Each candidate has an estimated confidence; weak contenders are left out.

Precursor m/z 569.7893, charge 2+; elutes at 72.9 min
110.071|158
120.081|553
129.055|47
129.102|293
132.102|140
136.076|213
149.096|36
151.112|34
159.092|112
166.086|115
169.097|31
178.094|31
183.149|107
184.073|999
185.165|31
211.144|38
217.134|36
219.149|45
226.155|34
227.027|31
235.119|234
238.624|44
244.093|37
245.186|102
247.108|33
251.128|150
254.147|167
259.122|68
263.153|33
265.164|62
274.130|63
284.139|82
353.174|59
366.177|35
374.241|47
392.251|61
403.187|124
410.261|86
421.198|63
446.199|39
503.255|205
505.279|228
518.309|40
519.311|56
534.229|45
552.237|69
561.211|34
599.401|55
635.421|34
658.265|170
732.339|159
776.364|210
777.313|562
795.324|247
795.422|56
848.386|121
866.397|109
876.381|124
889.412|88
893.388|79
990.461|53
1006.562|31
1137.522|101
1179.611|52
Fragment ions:
- 132.10: y1
- 245.19: y2
- 235.12: b2
- 421.20: b3
- 552.24: b4
- 795.32: b6
- 403.19: b3-18
- 534.23: b4-18
- 777.31: b6-18
- 876.38: b7-18
- 561.21: internal WMQD
- 658.27: internal PWMQD
- 110.07: H immonium
- 159.09: W immonium
Peptide matches:
1) HPWMQDVLL (0.99)
Calculated monoisotopic mass: 1137.5641 Da
Mass error: -0.0 ppm
Share of listed intensity explained: 29%
Neutral mass: 1137.564 Da

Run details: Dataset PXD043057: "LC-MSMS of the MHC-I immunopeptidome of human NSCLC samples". Sample organism: Homo sapiens. The sample: material: lung tumor tissue; clinical group: non-small cell lung carcinoma; extract: MHC class I immunoprecipitation (W6/32), eluted peptides. Enzyme field: none; sample not digested. Source instrument: orbitrap.